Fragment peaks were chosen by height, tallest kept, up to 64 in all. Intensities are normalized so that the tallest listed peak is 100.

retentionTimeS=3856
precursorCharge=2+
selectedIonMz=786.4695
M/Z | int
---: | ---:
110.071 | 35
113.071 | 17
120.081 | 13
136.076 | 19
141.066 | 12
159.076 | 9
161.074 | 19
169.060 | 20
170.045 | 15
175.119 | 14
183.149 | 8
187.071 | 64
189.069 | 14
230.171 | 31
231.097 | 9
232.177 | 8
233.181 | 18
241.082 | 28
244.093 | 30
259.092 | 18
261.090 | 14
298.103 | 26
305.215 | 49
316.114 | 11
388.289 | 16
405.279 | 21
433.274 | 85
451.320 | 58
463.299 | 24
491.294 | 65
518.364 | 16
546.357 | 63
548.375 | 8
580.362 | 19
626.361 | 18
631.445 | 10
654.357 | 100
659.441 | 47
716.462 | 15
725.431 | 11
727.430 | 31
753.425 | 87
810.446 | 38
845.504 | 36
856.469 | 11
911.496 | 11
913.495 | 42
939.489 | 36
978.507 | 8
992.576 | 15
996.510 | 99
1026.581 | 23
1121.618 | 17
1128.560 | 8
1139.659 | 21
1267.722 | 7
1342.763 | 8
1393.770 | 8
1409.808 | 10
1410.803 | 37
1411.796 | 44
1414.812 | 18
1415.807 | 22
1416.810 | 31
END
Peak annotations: 451.320 (y1 +K[TMTpro]), 580.362 (y2 +E), 727.430 (y3 +F), 856.469 (y4 +E), 913.495 (y5 +G), 1026.581 (y6 +L), 1139.659 (y7 +L), 433.274 (b1 +[TMTpro]-Q), 546.357 (b2 +L), 659.441 (b3 +L), 716.462 (b4 +G), 845.504 (b5 +E), 992.576 (b6 +F), 1121.618 (b7 +E), 405.279 (a1), 518.364 (a2), 631.445 (a3), 120.081 (Imm-F), 305.215 (cleaved tag)
Possible peptides:
#1 [TMTpro]-QLLGEFEK[TMTpro]	very strong
Mods: a TMTpro tag on the N-terminus and a TMTpro tag on K8 | Chemical formula: C60[13C]14H120N12[15N]4O20 | Monoisotopic mass: 1570.9216 Da | Error: +1.8 ppm | Matched intensity: 34% | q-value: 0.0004 | Organism: Homo sapiens | Measured neutral mass: 1570.924 Da | Residues whose order the peaks leave open: none

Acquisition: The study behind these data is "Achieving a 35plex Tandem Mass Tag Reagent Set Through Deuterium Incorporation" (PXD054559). The specimen is from Homo sapiens. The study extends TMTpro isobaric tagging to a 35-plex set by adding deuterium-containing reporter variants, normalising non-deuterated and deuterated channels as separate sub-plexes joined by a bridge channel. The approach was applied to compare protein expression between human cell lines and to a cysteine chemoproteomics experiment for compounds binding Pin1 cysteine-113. Conditions of this sample: material: cells. The digestion used trypsin. The fragments were produced by HCD.